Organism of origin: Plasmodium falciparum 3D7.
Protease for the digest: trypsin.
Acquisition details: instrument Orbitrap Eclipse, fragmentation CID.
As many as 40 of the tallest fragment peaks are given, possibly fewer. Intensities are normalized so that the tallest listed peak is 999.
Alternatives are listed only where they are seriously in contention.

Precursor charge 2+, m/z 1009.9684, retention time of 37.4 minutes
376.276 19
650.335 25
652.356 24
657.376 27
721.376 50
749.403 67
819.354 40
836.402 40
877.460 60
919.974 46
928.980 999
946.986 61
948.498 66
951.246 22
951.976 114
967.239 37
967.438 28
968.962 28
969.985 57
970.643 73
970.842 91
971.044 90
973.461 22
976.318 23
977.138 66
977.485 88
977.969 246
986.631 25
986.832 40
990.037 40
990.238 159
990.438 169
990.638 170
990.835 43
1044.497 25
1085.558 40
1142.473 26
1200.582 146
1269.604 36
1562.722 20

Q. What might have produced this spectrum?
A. (+229.16)-EQYVQAHDS(+79.97)M(+15.99)EK(+229.16) 99%

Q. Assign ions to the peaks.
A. 376.276 (y1+), 650.335 (b3+), 652.356 (y3+), 721.376 (y4-H3PO4+), 749.403 (b4+), 819.354 (y4+), 836.402 (y5-H3PO4+), 877.460 (b5+), 948.498 (b6+), 973.461 (y6-H3PO4+), 977.969 (parent-CH4SO++), 1044.497 (y7-H3PO4+), 1085.558 (b7+), 1142.473 (y7+), 1200.582 (b8+), 1269.604 (b9-H3PO4+)

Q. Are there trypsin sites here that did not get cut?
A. None were missed.

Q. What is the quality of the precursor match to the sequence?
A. Using the theoretical m/z of 1009.9684, one obtains an error of 0.0 ppm.